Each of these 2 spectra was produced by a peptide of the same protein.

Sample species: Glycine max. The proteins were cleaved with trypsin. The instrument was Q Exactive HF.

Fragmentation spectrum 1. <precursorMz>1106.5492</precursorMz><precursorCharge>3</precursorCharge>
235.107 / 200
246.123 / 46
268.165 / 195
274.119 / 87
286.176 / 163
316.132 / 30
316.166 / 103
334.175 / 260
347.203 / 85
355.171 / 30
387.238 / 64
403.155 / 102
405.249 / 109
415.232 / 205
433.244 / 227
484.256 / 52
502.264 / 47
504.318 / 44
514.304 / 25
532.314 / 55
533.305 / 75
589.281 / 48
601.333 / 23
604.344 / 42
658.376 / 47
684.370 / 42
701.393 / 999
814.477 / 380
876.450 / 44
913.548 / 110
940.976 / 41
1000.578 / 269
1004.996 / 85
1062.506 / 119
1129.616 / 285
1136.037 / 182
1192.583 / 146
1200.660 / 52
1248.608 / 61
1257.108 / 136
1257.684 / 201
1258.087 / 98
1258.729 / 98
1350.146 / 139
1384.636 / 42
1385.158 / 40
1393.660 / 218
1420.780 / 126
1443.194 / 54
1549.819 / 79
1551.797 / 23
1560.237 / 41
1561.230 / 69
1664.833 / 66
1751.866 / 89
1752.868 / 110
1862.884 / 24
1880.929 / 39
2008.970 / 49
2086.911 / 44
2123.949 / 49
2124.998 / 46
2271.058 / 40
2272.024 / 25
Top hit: VVSFVSWELFDEQSDEYKESVLPASVTAR (0.99)
Peak assignments: int. SF = 235.107 | int. SW-CO = 246.123 | b3-H2O = 268.165 | int. SW = 274.119 | b3 = 286.176 | int. VSF-H2O = 316.166 | int. VSF = 334.175 | y3 = 347.203 | a4 = 405.249 | b4-H2O = 415.232 | b4 = 433.244 | a5 = 504.318 | b5-H2O = 514.304 | b5 = 532.314 | y5 = 533.305 | b6-H2O = 601.333 | y6 = 604.344 | y7-NH3 = 684.370 | y7 = 701.393 | y8 = 814.477 | y16++ = 876.450 | y9 = 913.548 | y10 = 1000.578 | y18++ = 1004.996 | y19++ = 1062.506 | y11 = 1129.616 | y20++ = 1136.037 | y21++ = 1192.583 | y22++ = 1257.108 | y23++ = 1350.146 | b24-NH3++ = 1384.636 | y24-NH3++ = 1385.158 | y24++ = 1393.660 | y13 = 1420.780 | y25++ = 1443.194 | y14 = 1549.819 | y27++ = 1560.237 | y15 = 1664.833 | y16 = 1751.866 | y16 isotope = 1752.868 | y18 = 2008.970 | y20 = 2271.058

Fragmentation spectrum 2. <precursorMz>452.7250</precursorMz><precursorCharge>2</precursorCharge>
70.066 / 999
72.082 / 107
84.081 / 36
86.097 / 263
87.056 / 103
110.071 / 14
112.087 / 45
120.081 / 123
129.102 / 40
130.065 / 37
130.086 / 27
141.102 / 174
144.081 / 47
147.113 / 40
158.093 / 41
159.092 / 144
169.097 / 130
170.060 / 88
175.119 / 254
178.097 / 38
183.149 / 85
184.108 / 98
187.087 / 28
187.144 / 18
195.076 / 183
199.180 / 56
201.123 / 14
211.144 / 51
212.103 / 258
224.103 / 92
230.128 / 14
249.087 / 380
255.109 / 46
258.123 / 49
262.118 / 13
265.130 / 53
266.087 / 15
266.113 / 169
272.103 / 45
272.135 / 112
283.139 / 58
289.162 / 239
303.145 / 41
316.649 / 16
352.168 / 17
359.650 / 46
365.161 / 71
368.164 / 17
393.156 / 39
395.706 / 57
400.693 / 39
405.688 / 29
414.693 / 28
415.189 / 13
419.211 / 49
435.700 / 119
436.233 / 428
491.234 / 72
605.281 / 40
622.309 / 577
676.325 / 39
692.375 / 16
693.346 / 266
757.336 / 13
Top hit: NPAWFNR (0.99)
Peak assignments: P immonium = 70.066 | a1 = 87.056 | R-NH3 immonium = 112.087 | F immonium = 120.081 | int. PA-CO = 141.102 | y1-NH3 = 158.093 | W immonium = 159.092 | int. PA = 169.097 | y1 = 175.119 | a2 = 184.108 | b2-NH3 = 195.076 | b2 = 212.103 | int. AW-CO = 230.128 | int. AW = 258.123 | int. FN = 262.118 | b3-H2O = 265.130 | b3-NH3 = 266.113 | y2-NH3 = 272.135 | b3 = 283.139 | y2 = 289.162 | y4-NH3++ = 303.145 | y6++ = 395.706 | y3 = 436.233 | y4-NH3 = 605.281 | y4 = 622.309 | y5-NH3 = 676.325 | y5 = 693.346

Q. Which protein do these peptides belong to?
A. transketolase (LOC100781676, I1LFG4).

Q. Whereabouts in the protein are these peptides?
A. NPAWFNR (129-135), VVSFVSWELFDEQSDEYKESVLPASVTAR (659-687).

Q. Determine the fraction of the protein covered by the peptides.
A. Sequence coverage is 5% (36 of 742 residues).